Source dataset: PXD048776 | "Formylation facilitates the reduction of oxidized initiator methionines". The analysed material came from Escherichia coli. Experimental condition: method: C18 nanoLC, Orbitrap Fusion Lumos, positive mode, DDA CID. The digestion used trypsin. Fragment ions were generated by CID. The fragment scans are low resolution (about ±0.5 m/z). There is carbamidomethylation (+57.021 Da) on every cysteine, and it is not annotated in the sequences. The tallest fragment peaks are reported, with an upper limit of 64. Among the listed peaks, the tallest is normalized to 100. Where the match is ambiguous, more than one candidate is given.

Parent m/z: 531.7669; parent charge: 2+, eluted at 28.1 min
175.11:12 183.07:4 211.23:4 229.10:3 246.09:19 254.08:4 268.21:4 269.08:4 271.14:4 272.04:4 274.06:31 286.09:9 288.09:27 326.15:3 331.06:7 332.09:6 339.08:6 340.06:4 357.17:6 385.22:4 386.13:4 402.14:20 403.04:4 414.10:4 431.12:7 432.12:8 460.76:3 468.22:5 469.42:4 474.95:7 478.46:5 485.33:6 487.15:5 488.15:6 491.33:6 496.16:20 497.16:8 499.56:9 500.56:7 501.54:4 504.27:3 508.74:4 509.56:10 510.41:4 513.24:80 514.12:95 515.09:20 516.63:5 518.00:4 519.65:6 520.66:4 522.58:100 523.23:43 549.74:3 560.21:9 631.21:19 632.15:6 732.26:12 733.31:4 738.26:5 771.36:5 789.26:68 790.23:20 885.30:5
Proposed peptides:
#1 CLGTAEVNAK - near certain
Modifications: only the fixed ones
Elemental formula: C43H75N13O16S
Precursor mass error: +1.6 ppm
Explained intensity: 37%
Backbone bonds with an ion: 6 of 9
Source protein: Inner membrane protein YjiG (yjiG, P0AEI0)
Position in protein: 120-129
Protein's organism: Escherichia coli
Residues whose order the peaks leave open: C1-L2, N8-K10
Fragment ions: {"332.09": "y3", "431.12": "y4", "560.21": "y5", "631.21": "y6", "732.26": "y7", "789.26": "y8", "274.06": "b2", "331.06": "b3", "432.12": "b4", "771.36": "y8-H2O", "246.09": "a2", "522.58": "precursor-H2O²⁺", "733.31": "y7+i", "790.23": "y8+i"}